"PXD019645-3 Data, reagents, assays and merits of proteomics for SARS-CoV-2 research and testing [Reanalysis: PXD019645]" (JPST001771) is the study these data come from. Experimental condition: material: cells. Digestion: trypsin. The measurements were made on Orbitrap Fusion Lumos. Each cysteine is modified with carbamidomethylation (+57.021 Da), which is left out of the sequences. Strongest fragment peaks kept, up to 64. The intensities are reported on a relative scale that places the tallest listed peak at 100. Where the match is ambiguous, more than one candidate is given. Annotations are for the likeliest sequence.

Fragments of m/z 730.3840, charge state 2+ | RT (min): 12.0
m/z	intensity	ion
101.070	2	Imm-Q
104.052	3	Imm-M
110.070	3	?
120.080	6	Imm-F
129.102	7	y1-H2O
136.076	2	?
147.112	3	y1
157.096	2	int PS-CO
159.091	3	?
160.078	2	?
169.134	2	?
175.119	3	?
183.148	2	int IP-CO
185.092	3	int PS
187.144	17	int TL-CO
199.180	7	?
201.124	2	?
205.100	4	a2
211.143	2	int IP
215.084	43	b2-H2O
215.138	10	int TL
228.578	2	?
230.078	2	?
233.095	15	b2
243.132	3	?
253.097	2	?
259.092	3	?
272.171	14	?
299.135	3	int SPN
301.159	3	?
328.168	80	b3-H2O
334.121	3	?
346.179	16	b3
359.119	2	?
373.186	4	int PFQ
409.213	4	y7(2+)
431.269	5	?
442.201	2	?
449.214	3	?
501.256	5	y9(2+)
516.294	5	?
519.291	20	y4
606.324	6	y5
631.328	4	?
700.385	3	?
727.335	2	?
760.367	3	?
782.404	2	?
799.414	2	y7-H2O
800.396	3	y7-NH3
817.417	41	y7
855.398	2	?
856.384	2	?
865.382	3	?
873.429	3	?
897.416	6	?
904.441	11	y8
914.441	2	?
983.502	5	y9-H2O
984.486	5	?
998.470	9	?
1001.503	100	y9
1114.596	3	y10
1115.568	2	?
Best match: MTLIPSPNSPFQK
Probability: 0.99
Competing matches: nothing close
Mods: none | Elemental formula: C66H106N16O19S | Monoisotopic mass: 1458.7541 Da | Precursor error: -0.4 ppm | Matched intensity: 77%